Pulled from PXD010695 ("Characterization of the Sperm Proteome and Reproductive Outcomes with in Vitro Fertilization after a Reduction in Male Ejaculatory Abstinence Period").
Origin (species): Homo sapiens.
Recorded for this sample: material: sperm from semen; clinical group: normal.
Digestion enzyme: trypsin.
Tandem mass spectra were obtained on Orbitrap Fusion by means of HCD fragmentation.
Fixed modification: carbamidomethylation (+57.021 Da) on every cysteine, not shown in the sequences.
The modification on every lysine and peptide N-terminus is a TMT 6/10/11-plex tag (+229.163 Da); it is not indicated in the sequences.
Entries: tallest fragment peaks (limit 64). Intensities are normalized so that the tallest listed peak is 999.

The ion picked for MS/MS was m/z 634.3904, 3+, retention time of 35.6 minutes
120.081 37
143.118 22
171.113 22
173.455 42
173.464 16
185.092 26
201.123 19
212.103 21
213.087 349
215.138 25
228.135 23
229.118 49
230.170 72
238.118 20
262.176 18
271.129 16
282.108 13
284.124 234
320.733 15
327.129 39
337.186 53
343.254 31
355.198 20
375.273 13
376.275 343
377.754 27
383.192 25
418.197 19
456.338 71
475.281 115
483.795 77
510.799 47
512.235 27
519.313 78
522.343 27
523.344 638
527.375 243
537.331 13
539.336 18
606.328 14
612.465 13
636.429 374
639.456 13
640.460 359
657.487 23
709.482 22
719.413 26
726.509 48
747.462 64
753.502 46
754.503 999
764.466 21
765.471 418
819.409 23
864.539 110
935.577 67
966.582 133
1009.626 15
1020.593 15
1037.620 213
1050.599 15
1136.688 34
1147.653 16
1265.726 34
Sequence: LLALNPDAVELFK
Confidence: very strong
PTMs: only the fixed ones | Chemical formula: C84[13C]8H151N17[15N]2O23 | Calculated mass: 1900.1439 Da | Mass error: +2.9 ppm | Cleavages seen: 12 of 12 | Protein: Ubiquitin-associated domain-containing protein 1 (UBAC1, Q9BSL1) | Protein positions: 166-178 | Neutral mass: 1900.149 Da
Ions assigned:
120.081 37 immonium F
143.118 22 internal AV-CO
171.113 22 internal AV
173.455 42 unassigned
173.464 16 unassigned
185.092 26 internal PD-CO
201.123 19 internal VE-CO
212.103 21 internal NP
213.087 349 internal PD
215.138 25 unassigned
228.135 23 internal LN
229.118 49 internal VE
230.170 72 tag ion
238.118 20 unassigned
262.176 18 y2 2+
271.129 16 unassigned
282.108 13 unassigned
284.124 234 internal PDA
320.733 15 unassigned
327.129 39 internal NPD
337.186 53 unassigned
343.254 31 b1
355.198 20 unassigned
375.273 13 unassigned
376.275 343 y1
377.754 27 unassigned
383.192 25 internal PDAV
418.197 19 unassigned
456.338 71 b2
475.281 115 unassigned
483.795 77 unassigned
510.799 47 unassigned
512.235 27 internal PDAVE
519.313 78 unassigned
522.343 27 unassigned
523.344 638 y2
527.375 243 b3
537.331 13 unassigned
539.336 18 unassigned
606.328 14 unassigned
612.465 13 a4
636.429 374 y3
639.456 13 unassigned
640.460 359 b4
657.487 23 unassigned
709.482 22 unassigned
719.413 26 unassigned
726.509 48 a5
747.462 64 y4-H2O
753.502 46 unassigned
754.503 999 b5
764.466 21 unassigned
765.471 418 y4
819.409 23 unassigned
864.539 110 y5
935.577 67 y6
966.582 133 b7
1009.626 15 a8
1020.593 15 b8-NH3
1037.620 213 b8
1050.599 15 y7
1136.688 34 b9
1147.653 16 y8
1265.726 34 b10